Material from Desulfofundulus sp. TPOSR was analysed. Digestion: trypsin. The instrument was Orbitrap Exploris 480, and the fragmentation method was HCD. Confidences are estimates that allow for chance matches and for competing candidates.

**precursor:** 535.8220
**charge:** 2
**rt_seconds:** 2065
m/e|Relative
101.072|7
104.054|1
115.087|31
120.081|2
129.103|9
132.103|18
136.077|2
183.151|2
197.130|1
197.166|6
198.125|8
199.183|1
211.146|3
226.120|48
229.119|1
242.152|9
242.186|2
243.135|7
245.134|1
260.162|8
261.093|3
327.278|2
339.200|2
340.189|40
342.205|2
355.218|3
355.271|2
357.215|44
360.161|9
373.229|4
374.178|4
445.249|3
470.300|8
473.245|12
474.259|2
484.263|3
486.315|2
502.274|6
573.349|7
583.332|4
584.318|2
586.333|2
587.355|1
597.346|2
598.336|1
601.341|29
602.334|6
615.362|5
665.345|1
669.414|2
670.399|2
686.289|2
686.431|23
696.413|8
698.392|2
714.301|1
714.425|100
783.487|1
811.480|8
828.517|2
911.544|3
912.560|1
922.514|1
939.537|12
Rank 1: KLMEVLPQL (99%)
Elemental formula: C49H87N11O13S; Monoisotopic mass: 1069.6206 Da; Error: +8.3 ppm; Intensity explained: 82%; Bonds covered: 7 of 8; Observed mass: 1069.629 Da
Peak annotations: 101.072: imm. Q | 104.054: imm. M | 132.103: y1+ | 183.151: internal LP-CO | 198.125: internal PQ-CO | 211.146: internal LP | 226.120: internal PQ | 229.119: internal EV | 242.152: y2-H2O+ | 242.186: b2+ | 243.135: y2-NH3+ | 245.134: internal LM | 260.162: y2+ | 261.093: internal ME | 340.189: y3-NH3+ | 342.205: internal EVL | 355.218: b3-H2O+ | 357.215: y3+ | 360.161: internal MEV | 373.229: b3+ | 374.178: internal LME | 470.300: y4+ | 473.245: internal LMEV | 484.263: b4-H2O+ | 502.274: b4+ | 573.349: a5+ | 583.332: b5-H2O+ | 584.318: b5-NH3+ | 601.341: b5+ | 686.431: a6+ | 696.413: b6-H2O+ | 714.425: b6+ | 783.487: a7+ | 811.480: b7+ | 911.544: a8+ | 922.514: b8-NH3+ | 939.537: b8+